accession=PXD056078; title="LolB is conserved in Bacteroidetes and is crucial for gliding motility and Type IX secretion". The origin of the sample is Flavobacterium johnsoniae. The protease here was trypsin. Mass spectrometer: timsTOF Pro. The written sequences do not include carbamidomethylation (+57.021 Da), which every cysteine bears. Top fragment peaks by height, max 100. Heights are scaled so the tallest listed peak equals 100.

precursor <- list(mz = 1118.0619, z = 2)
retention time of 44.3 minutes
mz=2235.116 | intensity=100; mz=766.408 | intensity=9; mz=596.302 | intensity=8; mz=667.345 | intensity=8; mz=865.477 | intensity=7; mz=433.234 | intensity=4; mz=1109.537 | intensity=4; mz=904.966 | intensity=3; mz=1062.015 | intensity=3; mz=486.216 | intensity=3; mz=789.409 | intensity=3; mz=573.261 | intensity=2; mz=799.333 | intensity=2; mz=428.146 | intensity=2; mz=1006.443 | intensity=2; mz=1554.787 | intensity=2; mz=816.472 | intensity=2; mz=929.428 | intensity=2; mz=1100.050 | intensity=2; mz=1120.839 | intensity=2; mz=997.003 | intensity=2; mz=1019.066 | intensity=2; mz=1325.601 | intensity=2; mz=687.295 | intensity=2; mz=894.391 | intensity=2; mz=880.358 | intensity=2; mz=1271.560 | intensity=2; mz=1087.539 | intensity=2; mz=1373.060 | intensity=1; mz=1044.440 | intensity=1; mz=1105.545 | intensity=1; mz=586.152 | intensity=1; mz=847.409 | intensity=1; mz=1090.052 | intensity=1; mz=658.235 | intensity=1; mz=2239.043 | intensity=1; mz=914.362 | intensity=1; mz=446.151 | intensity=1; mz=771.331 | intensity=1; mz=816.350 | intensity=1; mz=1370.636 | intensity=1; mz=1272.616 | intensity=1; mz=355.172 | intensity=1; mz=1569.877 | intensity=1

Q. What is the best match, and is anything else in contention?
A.
  LQEDSNELNDIVVVAYGTQK	99%

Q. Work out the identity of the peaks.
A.
433.234	y_4
446.151	int(EDSN)
486.216	b_4
573.261	b_5
596.302	y_5
667.345	y_6
687.295	b_6
766.408	y_7
816.350	b_7
865.477	y_8
929.428	b_8
1109.537	parent-NH3++
1271.560	b_11
1370.636	b_12
2235.116	parent

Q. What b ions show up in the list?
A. b4, b5, b6, b7, b8, b11 and b12.

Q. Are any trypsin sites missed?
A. None were missed.